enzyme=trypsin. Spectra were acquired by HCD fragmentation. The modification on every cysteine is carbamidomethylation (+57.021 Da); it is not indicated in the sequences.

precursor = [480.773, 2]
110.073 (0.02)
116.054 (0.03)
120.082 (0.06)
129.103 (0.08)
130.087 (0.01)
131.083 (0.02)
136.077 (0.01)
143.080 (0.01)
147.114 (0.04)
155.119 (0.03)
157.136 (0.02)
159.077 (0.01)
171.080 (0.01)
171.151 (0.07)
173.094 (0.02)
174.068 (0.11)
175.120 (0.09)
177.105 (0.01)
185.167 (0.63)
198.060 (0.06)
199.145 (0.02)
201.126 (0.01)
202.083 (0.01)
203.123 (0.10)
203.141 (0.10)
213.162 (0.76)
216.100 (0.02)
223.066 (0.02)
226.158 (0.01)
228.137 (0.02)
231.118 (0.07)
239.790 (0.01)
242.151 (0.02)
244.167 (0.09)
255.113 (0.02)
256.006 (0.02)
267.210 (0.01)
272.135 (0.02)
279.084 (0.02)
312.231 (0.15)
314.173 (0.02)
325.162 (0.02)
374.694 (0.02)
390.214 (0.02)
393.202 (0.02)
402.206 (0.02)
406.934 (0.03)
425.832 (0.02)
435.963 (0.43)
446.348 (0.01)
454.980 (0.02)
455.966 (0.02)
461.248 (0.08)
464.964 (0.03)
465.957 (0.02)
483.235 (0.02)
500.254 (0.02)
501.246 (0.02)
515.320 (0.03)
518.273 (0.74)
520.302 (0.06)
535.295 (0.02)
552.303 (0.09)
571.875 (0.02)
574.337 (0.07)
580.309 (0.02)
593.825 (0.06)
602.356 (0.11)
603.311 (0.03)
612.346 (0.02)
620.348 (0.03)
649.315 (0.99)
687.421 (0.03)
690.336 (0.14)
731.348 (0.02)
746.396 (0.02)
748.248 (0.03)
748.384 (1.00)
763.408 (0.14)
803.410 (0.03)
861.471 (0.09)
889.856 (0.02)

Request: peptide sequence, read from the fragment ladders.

The precursor appears at m/z 480.773 with charge 2+; its neutral mass is 959.531 Da.

y ladder, read from the C-terminal end, beginning with water plus a proton (19.018):
y1 175.120: +156.102 = R
y3 390.214: +215.094 = a gap (could be N + T, or Q + S, in either order)
y4 461.248: +71.034 = A
y5 518.273: +57.025 = G
y6 649.315: +131.042 = M
y7 748.384: +99.069 = V
y8 861.471: +113.087 = L/I
From the final y ion to the full peptide (MH+): 99.07 = V

Here is the b series, read from the N-terminus and starting from a proton (1.007):
b2 213.162: +212.155 = a gap (could be L/I + V, in either order)
b3 312.231: +99.069 = V

The steps fix VLVMGA[215.094 Da]R, where a mass stands for residues that they leave open. L = Leu or Ile.

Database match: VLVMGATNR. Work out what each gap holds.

215.094: TN, 215.091 by calculation
Total: 959.522 Da calculated, 959.531 Da from the precursor.

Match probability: 98%
Matched peaks:
173.09: int. AT
175.12: y1
185.17: a2
203.12: int. VM-CO
213.16: b2
216.10: int. TN
231.12: int. VM
272.14: y2-NH3
312.23: b3
325.16: y6++
374.69: y7++
390.21: y3
461.25: y4
501.25: y5-NH3
518.27: y5
649.32: y6
748.38: y7
861.47: y8